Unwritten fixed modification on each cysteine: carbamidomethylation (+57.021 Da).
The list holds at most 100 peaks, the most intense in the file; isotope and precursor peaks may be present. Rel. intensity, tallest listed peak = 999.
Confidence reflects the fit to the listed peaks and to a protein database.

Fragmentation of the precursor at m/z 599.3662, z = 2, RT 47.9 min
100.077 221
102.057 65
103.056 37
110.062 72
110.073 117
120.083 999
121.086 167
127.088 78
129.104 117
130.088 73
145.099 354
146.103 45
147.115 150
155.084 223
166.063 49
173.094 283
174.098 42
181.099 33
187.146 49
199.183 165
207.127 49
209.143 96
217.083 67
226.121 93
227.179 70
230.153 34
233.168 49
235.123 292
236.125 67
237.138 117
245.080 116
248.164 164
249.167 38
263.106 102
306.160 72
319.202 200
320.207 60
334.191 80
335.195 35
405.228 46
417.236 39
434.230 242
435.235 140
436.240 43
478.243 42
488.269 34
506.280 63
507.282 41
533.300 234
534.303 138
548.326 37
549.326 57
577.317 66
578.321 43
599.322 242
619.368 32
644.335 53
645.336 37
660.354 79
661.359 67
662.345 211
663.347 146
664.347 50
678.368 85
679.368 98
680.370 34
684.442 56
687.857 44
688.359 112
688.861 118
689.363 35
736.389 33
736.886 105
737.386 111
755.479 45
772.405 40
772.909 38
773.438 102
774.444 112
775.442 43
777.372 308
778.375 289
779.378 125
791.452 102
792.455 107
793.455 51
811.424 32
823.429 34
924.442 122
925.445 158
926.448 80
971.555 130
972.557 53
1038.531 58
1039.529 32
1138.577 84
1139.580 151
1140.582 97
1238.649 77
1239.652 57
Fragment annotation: y1 147.115, y6 684.442, y7 755.479, y9 971.555, b2 227.179, y1-H2O 129.104, y1-NH3 130.088, a2 199.183, immonium E 102.057, y9 iso1 972.557
Proposed sequence: ILTDAPIVEVK 90%
Chemical formula: C55H96N12O17; Bonds covered: 4 of 10; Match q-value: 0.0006; Protein: NADH:ubiquinone reductase (non-electrogenic) (RAK27_12665, A0AAW9KBH1); Protein positions: 231-241; Observed mass: 1196.718 Da; Stretches of unproven order: T3-D4, P6-V10

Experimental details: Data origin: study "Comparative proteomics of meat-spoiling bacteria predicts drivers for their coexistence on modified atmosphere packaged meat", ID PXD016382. Sample conditions: material: bacterial cells; medium: meat simulation medium; time: exponential growth phase. Digestion protease: trypsin. These are HCD spectra acquired on Q Exactive HF-X.